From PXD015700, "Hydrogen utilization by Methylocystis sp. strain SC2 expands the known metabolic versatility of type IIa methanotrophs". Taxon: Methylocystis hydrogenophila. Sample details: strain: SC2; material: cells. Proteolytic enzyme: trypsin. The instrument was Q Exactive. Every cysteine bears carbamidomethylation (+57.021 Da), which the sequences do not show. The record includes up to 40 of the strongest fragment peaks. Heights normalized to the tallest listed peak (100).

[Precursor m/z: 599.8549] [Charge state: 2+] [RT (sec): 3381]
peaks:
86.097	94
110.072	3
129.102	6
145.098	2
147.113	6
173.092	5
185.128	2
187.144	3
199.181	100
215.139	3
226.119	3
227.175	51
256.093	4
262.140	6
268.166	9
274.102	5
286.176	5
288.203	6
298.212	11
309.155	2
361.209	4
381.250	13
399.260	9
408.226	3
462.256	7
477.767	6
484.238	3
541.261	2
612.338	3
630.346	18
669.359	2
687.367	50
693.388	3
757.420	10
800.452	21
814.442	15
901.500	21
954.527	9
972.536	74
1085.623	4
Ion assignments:
- y1, 147.113
- y2, 262.140
- y3, 361.209
- y4, 462.256
- y6, 630.346
- y7, 687.367
- y8, 800.452
- y9, 901.500
- y10, 972.536
- y11, 1085.623
- b2, 227.175
- b3, 298.212
- b4, 399.260
- y1-H2O, 129.102
- y6-H2O, 612.338
- y7-H2O, 669.359
- y10-H2O, 954.527
- y10-H2O++, 477.767
- b4-H2O, 381.250
- a2, 199.181
- AT-CO internal, 145.098
- AT internal, 173.092
- IA internal, 185.128
- TL-CO internal, 187.144
- TL internal, 215.139
- GPA internal, 226.119
- LGP internal, 268.166
- IAT internal, 286.176
- PATVD internal, 484.238
- Imm-L/I, 86.097
Best hit: IIATLGPATVDK
Reliability: confident
Modified residues: none
Matched intensity: 91%
Bond coverage: 10 of 11
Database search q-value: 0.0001